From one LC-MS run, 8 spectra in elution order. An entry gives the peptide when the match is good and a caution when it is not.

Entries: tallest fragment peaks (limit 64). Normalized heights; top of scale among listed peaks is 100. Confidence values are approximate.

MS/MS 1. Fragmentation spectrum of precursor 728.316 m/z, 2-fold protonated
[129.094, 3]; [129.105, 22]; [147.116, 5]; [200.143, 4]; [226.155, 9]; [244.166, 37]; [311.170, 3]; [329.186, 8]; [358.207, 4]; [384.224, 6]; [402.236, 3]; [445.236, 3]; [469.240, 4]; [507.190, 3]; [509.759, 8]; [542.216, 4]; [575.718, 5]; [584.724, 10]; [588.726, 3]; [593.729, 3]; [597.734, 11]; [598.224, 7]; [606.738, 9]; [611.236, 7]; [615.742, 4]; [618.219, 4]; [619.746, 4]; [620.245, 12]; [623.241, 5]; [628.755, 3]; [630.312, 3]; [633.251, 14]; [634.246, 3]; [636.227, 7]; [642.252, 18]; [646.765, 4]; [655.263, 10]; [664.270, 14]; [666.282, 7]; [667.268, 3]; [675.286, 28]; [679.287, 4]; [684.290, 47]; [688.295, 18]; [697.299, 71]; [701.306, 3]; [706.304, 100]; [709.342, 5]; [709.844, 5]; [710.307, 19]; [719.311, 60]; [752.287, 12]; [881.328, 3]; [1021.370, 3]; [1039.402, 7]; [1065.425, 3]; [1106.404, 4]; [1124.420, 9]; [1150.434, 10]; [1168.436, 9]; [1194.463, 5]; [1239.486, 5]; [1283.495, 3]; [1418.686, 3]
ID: KAEGAATEEEGTPK plus a calcium ion in place of two protons (+37.947 Da), site not determined - low
Assigned peaks: 719.311 precursor-H2O^2, 244.166 y2, 664.270 y13^2, 620.245 y12-NH3^2, 597.734 b12-H2O^2, 655.263 b13^2, 606.738 b12^2, 226.155 y2-H2O, 329.186 b3, 598.224 b12-NH3^2, 384.224 y4-H2O, 1239.486 y12-NH3, 1194.463 b12-H2O, 200.143 b2, 619.746 y12-H2O^2, 311.170 b3-H2O, 402.236 y4, 628.755 y12^2

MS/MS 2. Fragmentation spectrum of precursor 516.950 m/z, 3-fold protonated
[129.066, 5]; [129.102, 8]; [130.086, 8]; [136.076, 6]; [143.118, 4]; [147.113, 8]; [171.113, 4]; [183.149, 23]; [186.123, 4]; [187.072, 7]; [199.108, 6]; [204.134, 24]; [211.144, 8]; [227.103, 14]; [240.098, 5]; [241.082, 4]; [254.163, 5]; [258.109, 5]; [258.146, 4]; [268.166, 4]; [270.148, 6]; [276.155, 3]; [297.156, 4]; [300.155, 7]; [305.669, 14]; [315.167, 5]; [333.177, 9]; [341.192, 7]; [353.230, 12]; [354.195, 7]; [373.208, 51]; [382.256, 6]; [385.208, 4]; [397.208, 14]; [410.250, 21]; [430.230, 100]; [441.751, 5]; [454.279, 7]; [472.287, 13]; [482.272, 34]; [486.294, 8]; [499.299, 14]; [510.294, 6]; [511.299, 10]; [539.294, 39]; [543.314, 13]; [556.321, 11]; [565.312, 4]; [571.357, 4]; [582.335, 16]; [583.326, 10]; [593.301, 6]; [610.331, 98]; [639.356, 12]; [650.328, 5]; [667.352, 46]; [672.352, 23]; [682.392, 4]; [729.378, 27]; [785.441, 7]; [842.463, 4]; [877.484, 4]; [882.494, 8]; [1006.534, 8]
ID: RPVEQPLGEIPE(cam)K - medium
Assigned peaks: 430.230 y3, 610.331 b5, 482.272 b4, 729.378 y6, 672.352 y5, 183.149 int(PL-CO), 582.335 a5, 397.208 int(IPE(cam)), 305.669 b5^2, 543.314 y4, 353.230 b3, 333.177 y2, 129.102 y1-H2O, 130.086 y1-NH3, 211.144 int(PL), 147.113 y1, 1006.534 b9, 300.155 int(LGE), 454.279 a4, 354.195 b6^2, 187.072 int(GE), 593.301 b5-NH3, 510.294 int(PLGEI), 254.163 b2, 315.167 y2-H2O, 240.098 int(EQ-H2O), 258.109 int(EQ), 877.484 b8, 842.463 y7, 171.113 int(LG), 143.118 int(LG-CO), 268.166 int(PLG), 297.156 b5-NH3^2

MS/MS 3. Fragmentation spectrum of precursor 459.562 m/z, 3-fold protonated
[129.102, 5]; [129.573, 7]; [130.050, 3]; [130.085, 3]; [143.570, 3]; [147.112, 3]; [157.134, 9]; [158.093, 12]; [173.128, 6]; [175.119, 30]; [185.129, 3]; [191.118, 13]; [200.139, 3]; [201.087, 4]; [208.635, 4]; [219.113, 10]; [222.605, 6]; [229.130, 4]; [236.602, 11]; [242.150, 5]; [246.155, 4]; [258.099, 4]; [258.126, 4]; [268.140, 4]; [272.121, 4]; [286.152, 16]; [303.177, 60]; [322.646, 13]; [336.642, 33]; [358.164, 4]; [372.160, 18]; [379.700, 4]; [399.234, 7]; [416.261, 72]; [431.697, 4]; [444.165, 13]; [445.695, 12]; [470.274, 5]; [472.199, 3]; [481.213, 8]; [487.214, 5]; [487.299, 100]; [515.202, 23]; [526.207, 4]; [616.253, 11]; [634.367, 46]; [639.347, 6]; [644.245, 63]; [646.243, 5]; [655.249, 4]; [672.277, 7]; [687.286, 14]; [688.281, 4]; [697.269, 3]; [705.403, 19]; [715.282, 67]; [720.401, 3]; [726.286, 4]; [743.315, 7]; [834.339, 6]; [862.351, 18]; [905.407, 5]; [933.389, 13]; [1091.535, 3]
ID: M(ox)RGE(-h2o)AEAFAIGAR - fairly high
Assigned peaks: 487.299 y5, 416.261 y4, 303.177 y3, 634.367 y6, 336.642 b6^2, 175.119 y1, 705.403 y7, 372.160 b7^2, 286.152 y3-NH3, 191.118 int(AF-CO), 158.093 y1-NH3, 445.695 b8^2, 236.602 b4^2, 219.113 int(AF), 157.134 int(AI-CO), 481.213 b9^2, 743.315 b7, 672.277 b6, 399.234 y4-NH3, 242.150 int(AIG), 470.274 y5-NH3, 655.249 b6-NH3, 201.087 int(AE), 726.286 b7-NH3, 272.121 b5^2, 246.155 y2, 208.635 y4^2, 229.130 y2-NH3, 526.207 b5-NH3, 472.199 b4, 143.570 b2-H2O^2, 185.129 int(AI)

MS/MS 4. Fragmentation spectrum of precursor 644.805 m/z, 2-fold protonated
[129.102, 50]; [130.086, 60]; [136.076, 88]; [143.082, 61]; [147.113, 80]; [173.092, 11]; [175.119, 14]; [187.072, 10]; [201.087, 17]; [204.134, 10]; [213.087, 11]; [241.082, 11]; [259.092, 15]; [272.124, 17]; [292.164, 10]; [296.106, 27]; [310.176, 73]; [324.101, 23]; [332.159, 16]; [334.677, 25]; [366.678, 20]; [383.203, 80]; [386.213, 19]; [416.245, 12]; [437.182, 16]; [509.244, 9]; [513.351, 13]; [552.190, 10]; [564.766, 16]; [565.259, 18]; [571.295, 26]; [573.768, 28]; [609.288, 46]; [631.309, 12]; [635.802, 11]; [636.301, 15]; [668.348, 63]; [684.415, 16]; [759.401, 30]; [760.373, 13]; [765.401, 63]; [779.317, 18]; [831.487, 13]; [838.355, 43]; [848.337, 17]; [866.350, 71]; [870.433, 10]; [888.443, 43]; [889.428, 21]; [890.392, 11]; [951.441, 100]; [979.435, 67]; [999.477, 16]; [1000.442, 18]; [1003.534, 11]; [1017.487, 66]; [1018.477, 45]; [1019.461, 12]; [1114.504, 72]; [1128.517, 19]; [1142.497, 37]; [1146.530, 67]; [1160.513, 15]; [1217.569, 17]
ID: AAEEEINSLYK, carrying a sodium ion in place of a proton (+21.982 Da) at an undetermined site - fairly high
Assigned peaks: 951.441 a9, 136.076 Y immonium, 147.113 y1, 310.176 y2, 1114.504 a10, 866.350 b8, 979.435 b9, 1146.530 y9, 1017.487 y8, 143.082 b2, 130.086 y1-NH3, 129.102 y1-H2O, 609.288 y10^2, 838.355 a8, 888.443 y7, 1142.497 b10, 573.768 y9^2, 1128.517 y9-H2O, 565.259 y9-NH3^2, 779.317 b7, 272.124 b3, 201.087 int(AE), 848.337 b8-H2O, 1217.569 y10, 999.477 y8-H2O, 564.766 y9-H2O^2, 259.092 int(EE), 636.301 precursor-H2O^2 M+1, 173.092 int(AE-CO), 635.802 precursor-H2O^2, 241.082 int(EE-H2O), 552.190 b5, 292.164 y2-H2O, 870.433 y7-H2O, 509.244 y8^2

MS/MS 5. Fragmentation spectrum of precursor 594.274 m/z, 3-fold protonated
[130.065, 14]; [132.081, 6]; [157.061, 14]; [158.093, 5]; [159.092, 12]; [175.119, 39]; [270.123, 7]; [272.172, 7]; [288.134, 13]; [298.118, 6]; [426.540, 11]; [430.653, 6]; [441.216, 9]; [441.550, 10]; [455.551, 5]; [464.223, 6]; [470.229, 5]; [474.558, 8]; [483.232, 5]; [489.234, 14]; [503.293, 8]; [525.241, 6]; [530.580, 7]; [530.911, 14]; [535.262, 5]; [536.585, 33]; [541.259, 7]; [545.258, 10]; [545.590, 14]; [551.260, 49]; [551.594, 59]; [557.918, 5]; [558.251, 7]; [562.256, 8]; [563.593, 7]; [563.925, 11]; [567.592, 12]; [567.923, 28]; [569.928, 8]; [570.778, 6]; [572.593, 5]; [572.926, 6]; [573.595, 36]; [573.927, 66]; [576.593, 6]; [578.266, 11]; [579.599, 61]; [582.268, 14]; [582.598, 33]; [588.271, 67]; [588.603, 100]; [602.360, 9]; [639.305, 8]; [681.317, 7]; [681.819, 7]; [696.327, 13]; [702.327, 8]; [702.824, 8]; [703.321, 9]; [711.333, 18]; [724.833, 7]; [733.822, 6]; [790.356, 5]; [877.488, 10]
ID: EWGSHAPTFQVQSIR with a calcium ion in place of two protons (+37.947 Da); the site is not settled - very low
Assigned peaks: 588.603 precursor-NH3^3, 588.271 precursor-H2O^3, 175.119 y1, 159.092 W immonium, 877.488 y7, 602.360 y5, 503.293 y4, 158.093 y1-NH3

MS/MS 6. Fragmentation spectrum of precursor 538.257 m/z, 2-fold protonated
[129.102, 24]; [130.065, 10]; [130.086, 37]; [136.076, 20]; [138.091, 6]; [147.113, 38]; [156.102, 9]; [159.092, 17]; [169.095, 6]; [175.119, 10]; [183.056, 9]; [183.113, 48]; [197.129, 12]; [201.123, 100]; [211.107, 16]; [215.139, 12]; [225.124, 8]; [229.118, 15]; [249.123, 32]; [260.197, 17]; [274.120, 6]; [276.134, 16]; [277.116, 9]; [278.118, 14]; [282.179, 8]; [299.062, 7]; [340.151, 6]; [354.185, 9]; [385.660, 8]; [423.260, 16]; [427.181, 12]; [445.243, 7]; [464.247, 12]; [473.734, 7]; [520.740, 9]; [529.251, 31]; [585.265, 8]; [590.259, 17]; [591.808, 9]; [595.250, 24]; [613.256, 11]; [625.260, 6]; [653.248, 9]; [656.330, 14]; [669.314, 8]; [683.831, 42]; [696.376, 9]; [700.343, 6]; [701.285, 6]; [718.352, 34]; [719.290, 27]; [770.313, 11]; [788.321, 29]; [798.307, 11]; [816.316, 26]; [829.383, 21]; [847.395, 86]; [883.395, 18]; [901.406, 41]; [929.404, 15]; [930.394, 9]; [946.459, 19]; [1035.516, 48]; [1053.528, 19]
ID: EVESWYLK and a sodium ion in place of a proton (+21.982 Da), position not fixed by the fragments - fairly high
Assigned peaks: 201.123 a2, 847.395 y6, 901.406 a7, 147.113 y1, 130.086 y1-NH3, 529.251 precursor-H2O^2, 788.321 a6, 816.316 b6, 129.102 y1-H2O, 829.383 y6-H2O, 136.076 Y immonium, 946.459 y7, 260.197 y2, 159.092 W immonium, 423.260 y3, 211.107 b2-H2O, 229.118 b2, 929.404 b7, 798.307 b6-H2O, 653.248 b5, 696.376 y5, 473.734 y7^2, 625.260 a5, 274.120 int(SW)

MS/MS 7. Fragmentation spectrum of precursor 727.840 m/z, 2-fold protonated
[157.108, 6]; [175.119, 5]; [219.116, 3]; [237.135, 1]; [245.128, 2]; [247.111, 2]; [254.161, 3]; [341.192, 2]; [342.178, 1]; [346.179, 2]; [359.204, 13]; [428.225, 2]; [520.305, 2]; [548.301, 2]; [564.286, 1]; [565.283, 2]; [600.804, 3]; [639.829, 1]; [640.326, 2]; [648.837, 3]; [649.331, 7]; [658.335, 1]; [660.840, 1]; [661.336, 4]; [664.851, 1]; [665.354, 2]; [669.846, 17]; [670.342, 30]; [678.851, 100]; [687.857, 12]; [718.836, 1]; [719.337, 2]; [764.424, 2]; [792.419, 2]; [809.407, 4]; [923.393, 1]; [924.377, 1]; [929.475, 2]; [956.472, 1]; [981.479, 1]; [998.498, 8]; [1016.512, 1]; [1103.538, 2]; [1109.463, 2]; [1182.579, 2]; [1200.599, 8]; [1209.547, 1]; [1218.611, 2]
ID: RPFFPFHS(ph)PSR - high
Assigned peaks: 678.851 precursor-H3PO4^2, 359.204 y3, 998.498 b8-H3PO4, 1200.599 y10-H3PO4, 157.108 y1-H2O, 175.119 y1, 809.407 y7-H3PO4, 254.161 b2, 600.804 y10-H3PO4^2, 548.301 b4, 792.419 b6, 565.283 y5-H3PO4, 1103.538 y9-H3PO4, 929.475 b7, 428.225 y4-H3PO4, 245.128 y2-NH3, 1182.579 b10-H3PO4, 764.424 a6, 719.337 precursor-H2O^2 M+1, 341.192 y3-H2O, 520.305 a4, 342.178 y3-NH3, 237.135 b2-NH3, 956.472 y8-H3PO4, 718.836 precursor-H2O^2

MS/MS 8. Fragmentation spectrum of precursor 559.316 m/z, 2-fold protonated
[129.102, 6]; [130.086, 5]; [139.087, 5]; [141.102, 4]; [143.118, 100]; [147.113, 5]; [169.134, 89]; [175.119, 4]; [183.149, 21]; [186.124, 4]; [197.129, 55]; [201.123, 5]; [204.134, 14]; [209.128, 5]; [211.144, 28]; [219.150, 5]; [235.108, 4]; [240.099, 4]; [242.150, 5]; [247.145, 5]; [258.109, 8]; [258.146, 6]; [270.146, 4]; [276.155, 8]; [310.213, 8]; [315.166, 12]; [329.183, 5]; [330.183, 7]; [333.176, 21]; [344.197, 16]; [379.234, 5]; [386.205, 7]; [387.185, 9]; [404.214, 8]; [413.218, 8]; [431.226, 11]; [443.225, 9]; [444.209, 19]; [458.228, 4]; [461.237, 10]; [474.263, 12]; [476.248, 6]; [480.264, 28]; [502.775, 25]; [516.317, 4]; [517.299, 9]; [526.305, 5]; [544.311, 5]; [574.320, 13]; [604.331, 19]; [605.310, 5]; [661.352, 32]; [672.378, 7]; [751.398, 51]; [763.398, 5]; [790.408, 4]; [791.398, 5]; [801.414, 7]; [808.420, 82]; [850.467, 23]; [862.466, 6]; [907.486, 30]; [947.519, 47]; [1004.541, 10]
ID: LPVFSLQE(cam)K - medium
Assigned peaks: 808.420 y6, 661.352 y5, 907.486 y7, 211.144 b2, 502.775 y8^2, 183.149 a2, 333.176 y2, 444.209 y3-NH3, 344.197 int(PVF), 574.320 y4, 315.166 y2-H2O, 431.226 int(PVFS), 1004.541 y8, 461.237 y3, 443.225 y3-H2O, 310.213 b3, 476.248 int(FSLQ), 129.102 y1-H2O, 329.183 int(SLQ), 526.305 b5-H2O, 147.113 y1, 791.398 y6-NH3, 130.086 y1-NH3, 544.311 b5, 790.408 y6-H2O, 516.317 a5

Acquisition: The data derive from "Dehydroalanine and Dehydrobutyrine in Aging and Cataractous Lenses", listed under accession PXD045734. Material from Homo sapiens was analysed. The study quantifies dehydroalanine and dehydrobutyrine modifications on human lens proteins as a function of donor age and age-related nuclear cataract. Lenses from donors of different age groups, with or without cataract, were dissected into regions and fractionated by solubility before label-free proteomics. Conditions of this sample: material: lens fiber cells; extract: urea-insoluble fraction. enzyme=trypsin. Setup: Q Exactive, HCD.